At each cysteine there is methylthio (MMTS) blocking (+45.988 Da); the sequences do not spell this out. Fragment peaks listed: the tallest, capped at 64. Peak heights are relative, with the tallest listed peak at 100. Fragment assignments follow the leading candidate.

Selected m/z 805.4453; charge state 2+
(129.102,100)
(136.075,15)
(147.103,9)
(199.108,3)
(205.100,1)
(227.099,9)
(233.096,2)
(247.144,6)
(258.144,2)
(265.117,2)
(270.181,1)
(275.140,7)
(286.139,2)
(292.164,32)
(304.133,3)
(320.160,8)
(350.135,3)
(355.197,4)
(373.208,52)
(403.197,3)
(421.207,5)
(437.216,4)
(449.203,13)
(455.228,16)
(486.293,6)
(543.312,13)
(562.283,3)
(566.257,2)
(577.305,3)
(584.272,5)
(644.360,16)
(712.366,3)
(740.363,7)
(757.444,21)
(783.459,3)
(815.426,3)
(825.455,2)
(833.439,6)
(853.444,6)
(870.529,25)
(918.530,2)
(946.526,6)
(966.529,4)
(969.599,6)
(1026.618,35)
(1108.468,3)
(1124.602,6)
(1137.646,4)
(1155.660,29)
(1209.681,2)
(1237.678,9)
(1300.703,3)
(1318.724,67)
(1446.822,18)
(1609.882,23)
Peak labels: 373.208 [y3+] | 486.293 [y4+] | 543.312 [y5+] | 644.360 [y6+] | 757.444 [y7+] | 870.529 [y8+] | 969.599 [y9+] | 1026.618 [y10+] | 1155.660 [y11+] | 1318.724 [y12+] | 1446.822 [y13+] | 292.164 [b2+] | 455.228 [b3+] | 584.272 [b4+] | 740.363 [b6+] | 853.444 [b7+] | 966.529 [b8+] | 1124.602 [b10+] | 1237.678 [b11+] | 129.102 [y1-H2O+] | 258.144 [y2-H2O+] | 355.197 [y3-H2O+] | 1137.646 [y11-H2O+] | 1300.703 [y12-H2O+] | 275.140 [b2-NH3+] | 437.216 [b3-H2O+] | 566.257 [b4-H2O+] | 712.366 [a6+] | 825.455 [a7+] | 1209.681 [a11+] | 1609.882 [precursor+] | 270.181 [internal GVI] | 286.139 [internal EGV] | 350.135 [internal YEG] | 403.197 [internal KYE-H2O] | 421.207 [internal KYE] | 449.203 [internal YEGV] | 136.075 [imm. Y]
Top hit: YKYEGVILTGLPEK (high)
Monoisotopic mass: 1608.8763 Da
Matched intensity: 89%
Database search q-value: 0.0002
Neutral mass: 1608.876 Da

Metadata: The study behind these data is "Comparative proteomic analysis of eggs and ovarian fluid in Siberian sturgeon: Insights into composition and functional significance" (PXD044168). The material is from Acipenser baerii. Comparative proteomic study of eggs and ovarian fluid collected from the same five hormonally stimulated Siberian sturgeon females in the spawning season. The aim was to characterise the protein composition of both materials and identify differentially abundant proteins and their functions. Protein cleavage by trypsin. The measurements were made on Orbitrap Exploris 480.